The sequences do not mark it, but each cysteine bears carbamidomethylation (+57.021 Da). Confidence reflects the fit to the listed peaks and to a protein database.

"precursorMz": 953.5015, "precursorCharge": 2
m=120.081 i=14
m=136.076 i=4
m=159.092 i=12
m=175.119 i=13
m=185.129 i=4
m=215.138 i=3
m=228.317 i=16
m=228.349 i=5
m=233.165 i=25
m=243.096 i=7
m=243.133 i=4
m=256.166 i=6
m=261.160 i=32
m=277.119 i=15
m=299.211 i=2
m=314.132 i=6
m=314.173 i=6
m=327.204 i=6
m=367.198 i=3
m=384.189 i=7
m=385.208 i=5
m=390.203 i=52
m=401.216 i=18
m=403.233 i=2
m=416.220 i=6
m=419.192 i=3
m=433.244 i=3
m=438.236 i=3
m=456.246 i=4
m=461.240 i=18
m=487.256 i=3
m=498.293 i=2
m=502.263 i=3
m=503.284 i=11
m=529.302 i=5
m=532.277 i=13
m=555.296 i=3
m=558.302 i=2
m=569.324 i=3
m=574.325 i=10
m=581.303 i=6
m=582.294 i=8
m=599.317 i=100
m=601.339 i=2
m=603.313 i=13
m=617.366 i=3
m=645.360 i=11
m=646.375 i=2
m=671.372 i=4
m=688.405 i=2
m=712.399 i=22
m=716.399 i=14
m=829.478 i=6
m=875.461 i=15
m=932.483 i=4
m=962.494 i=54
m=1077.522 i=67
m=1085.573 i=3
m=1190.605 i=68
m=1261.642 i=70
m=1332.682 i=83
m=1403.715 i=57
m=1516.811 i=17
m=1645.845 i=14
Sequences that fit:
1. IFELAAALDSYIPTPER	0.99
Modified residues: none | Error: +0.0 ppm | Matched intensity: 87% | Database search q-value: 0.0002 | Protein: Elongation factor Tu (tufA_1, A0AAX2J199) | Protein positions: 189-205 | Observed mass: 1904.988 Da
Fragment annotation: 599.317 y5 | 1332.682 y12 | 1261.642 y11 | 1190.605 y10 | 1077.522 y9 | 1403.715 y13 | 962.494 y8 | 390.203 b3 | 261.160 b2 | 233.165 a2 | 712.399 y6 | 401.216 y3 | 461.240 internal FELA | 1516.811 y14 | 875.461 y7 | 277.119 internal FE | 716.399 b7 | 120.081 imm F | 1645.845 y15 | 175.119 y1 | 645.360 b6 | 503.284 b4 | 574.325 b5 | 582.294 y5-NH3 | 384.189 y3-NH3 | 327.204 internal LAAA | 829.478 b8 | 256.166 internal LAA | 581.303 y5-H2O | 314.173 internal ELA | 385.208 internal ELAA | 136.076 imm Y | 243.133 internal EL | 185.129 internal LA | 502.263 y4 | 215.138 internal EL-CO | 617.366 a6 | 688.405 a7

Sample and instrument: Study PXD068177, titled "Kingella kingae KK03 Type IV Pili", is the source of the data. The origin of the sample is Kingella kingae PYKK081. Proteins were cut into peptides with trypsin. Mass spectrometer used: Orbitrap Exploris 480.